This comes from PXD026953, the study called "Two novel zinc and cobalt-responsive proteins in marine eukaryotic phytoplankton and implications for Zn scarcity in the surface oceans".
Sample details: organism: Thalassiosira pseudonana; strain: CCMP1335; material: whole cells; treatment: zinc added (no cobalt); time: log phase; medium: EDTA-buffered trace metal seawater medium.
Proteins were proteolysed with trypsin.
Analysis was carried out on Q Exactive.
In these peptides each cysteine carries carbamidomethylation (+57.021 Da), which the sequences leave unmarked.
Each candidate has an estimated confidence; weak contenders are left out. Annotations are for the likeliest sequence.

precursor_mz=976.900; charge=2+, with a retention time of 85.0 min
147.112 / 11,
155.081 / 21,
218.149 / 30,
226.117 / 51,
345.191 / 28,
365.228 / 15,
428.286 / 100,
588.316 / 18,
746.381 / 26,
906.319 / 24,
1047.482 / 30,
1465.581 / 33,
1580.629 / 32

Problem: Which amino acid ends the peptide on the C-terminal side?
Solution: Lysine, symbol K.

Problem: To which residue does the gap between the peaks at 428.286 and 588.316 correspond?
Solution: They sit 160.030 apart, and that matches cysteine (C) with carbamidomethylation (residue mass 160.031).

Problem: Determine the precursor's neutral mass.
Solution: 1951.785 Da, the result of (m/z minus 1.00728) times 2.

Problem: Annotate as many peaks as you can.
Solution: 147.112 [y1 +K], 218.149 [y2 +A], 428.286 [y4 +PI], 588.316 [y5 +C], 746.381 [y7 +AS], 1047.482 [y10 +GED], 1465.581 [y13 +ECE], 1580.629 [y14 +D], 155.081 [b2 +GP], 226.117 [b3 +A], 906.319 [b8]

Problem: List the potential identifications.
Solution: GPAFDECEGEDASCPIAK
Confidence: 99%

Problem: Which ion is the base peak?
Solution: The peak at m/z 428.286 comes from y4, that is, the last 4 residues (PIAK), charge 1+.